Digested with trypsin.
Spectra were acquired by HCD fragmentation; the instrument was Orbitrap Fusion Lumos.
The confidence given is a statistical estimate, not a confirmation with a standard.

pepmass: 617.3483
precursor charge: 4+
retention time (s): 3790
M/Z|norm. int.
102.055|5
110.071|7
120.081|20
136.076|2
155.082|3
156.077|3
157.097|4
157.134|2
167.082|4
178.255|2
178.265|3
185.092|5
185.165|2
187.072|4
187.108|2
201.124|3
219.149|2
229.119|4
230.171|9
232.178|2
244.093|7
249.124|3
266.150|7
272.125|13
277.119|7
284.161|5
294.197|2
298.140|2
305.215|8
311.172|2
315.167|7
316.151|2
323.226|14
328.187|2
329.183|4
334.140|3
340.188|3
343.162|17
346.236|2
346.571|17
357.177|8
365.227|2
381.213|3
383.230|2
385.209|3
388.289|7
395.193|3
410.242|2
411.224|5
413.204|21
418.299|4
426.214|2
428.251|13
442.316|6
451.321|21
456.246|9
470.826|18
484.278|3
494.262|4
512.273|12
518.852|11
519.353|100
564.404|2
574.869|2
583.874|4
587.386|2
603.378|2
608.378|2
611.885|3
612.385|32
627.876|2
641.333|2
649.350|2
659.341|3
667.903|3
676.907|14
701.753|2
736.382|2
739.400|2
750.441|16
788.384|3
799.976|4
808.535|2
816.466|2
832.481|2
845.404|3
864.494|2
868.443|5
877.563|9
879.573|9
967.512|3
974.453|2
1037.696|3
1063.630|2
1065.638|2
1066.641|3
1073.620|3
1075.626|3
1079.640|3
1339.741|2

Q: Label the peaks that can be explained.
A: y1+ = 451.321; y2++ = 442.316; y3++ = 470.826; y4+ = 1037.696; y4++ = 519.353; y4+++ = 346.571; y5++ = 583.874; y6++ = 612.385; y7++ = 676.907; y8++ = 750.441; y9++ = 799.976; y10++ = 864.494; b2+ = 157.097; b3+ = 272.125; b4+ = 343.162; b5+ = 456.246; b8+ = 739.400; b9+ = 868.443; b10+ = 967.512; y5-H2O++ = 574.869; y6-H2O++ = 603.378; y7-H2O++ = 667.903; a4+ = 315.167; a5+ = 428.251; int(PG) = 155.082; int(PS-H2O) = 167.082; int(PS) = 185.092; int(DA) = 187.072; int(SV) = 187.108; int(VE-CO) = 201.124; int(VE) = 229.119; int(GDA) = 244.093; int(FE-CO) = 249.124; int(PSV-H2O) = 266.150; int(FE) = 277.119; int(PSV) = 284.161; int(SVE-H2O) = 298.140; int(SVE) = 316.151; int(VEV) = 328.187; int(FEG) = 334.140; int(GDAI) = 357.177; int(PSVE) = 413.204; int(PSVEV) = 512.273; int(PGK[TMTpro]) = 587.386; int(PSVEVF) = 659.341; imm(E) = 102.055; imm(F) = 120.081; intact tag = 305.215

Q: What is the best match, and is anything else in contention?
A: VGDAIPSVEVFEGEPGK[TMTpro]K[TMTpro]
Match confidence: 99%

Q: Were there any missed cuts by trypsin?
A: missed=1; after K17.